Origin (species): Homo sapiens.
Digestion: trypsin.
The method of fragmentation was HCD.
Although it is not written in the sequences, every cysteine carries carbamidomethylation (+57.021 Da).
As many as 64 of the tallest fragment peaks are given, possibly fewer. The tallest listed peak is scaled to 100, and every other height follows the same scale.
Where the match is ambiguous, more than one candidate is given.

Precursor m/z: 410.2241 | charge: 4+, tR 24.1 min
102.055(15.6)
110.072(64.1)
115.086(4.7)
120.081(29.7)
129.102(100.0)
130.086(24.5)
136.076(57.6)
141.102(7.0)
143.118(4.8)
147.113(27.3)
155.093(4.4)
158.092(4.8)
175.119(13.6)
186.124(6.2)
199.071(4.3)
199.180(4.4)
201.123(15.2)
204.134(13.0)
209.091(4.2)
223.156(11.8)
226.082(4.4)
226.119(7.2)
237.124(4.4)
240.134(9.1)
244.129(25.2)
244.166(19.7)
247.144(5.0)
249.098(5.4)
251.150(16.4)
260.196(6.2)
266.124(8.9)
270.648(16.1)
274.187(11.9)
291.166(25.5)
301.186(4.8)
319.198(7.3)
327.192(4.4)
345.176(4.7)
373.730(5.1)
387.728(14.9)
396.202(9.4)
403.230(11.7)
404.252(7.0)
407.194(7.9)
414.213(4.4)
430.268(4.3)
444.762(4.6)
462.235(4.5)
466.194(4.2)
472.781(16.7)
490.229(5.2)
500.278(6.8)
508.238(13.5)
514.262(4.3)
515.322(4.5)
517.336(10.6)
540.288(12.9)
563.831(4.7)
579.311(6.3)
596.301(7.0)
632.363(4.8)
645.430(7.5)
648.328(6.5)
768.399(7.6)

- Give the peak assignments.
  129.102,y1-H2O
136.076,immonium Y
147.113,y1
291.166,y3
244.129,b2
130.086,y1-NH3
102.055,immonium E
508.238,b4
204.134,y2
517.336,y5
645.430,y6
226.119,b2-H2O
404.252,y4
500.278,y9-H2O++
186.124,y2-H2O
490.229,b4-H2O
345.176,b3
444.762,y8++

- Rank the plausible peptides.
  KDTYIENEKLISGK
Assignment confidence: 99%
Runners-up: n/a

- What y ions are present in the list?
  y1, y2, y3, y4, y5, y6 and y8.

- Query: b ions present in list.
  b2, b3 and b4.